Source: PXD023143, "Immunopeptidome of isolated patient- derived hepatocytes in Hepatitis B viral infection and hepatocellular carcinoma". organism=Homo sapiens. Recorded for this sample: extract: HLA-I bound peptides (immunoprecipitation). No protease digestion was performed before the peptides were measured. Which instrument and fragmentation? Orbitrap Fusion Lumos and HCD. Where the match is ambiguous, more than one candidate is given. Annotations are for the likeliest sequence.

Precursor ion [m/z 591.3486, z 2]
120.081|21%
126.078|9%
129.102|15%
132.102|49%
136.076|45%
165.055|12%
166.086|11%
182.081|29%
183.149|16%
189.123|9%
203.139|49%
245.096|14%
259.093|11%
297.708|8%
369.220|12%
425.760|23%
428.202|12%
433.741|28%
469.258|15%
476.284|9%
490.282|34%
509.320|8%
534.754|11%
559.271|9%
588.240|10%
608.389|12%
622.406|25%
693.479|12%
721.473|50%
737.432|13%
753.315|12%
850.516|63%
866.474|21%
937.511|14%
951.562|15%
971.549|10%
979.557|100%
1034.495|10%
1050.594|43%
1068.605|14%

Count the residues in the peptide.
Peptide length = 11 residues.

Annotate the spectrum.
y1 132.10, a2 183.15, y2 203.14, internal EE 259.09, b8++ 425.76, b9++ 490.28, b5 509.32, internal PARALV 608.39, b6 622.41, a7 693.48, b7 721.47, b8 850.52, a9 951.56, y9 971.55, b9 979.56, b10 1050.59, y10 1068.61

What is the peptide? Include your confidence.
LPARALVEEAL
Match confidence: 0.99